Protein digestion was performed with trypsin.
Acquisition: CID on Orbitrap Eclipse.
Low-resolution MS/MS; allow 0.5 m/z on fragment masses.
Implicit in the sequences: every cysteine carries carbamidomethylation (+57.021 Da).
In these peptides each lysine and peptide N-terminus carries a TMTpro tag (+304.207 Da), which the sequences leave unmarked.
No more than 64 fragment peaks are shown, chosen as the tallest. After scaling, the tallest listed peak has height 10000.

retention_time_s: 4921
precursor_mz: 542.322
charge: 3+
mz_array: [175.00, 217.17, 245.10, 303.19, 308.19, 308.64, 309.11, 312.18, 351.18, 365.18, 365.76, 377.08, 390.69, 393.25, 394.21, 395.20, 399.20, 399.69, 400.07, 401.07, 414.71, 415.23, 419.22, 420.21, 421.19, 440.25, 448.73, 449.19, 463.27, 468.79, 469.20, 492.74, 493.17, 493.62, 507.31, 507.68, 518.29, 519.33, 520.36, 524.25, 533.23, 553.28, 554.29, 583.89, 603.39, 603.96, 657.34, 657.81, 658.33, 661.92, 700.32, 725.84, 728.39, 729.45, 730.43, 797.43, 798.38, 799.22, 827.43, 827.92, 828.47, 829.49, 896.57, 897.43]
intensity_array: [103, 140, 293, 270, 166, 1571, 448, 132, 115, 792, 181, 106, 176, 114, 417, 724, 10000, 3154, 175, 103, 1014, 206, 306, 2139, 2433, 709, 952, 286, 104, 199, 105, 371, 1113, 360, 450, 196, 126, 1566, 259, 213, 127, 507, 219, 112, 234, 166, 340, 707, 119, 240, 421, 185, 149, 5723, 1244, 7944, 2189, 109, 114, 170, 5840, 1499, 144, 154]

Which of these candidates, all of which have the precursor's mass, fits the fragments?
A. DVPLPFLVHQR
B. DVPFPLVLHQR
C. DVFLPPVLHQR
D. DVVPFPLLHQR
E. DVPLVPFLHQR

E fits best. Matched b and y ions by option: 14 for A, 10 for B, 10 for C, 10 for D and 17 for E.

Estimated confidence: 99%
Ions assigned: 303.19 is y2, 308.64 is b3^2, 399.20 is y6^2, 414.71 is b5^2, 420.21 is b1, 440.25 is y3, 448.73 is y7^2, 519.33 is b2, 520.36 is b2 iso1, 553.28 is y4, 554.29 is y4 iso1, 603.39 is y10^2, 661.92 is b9^2, 700.32 is y5, 729.45 is b4, 730.43 is b4 iso1, 797.43 is y6, 798.38 is y6 iso1, 828.47 is b5, 829.49 is b5 iso1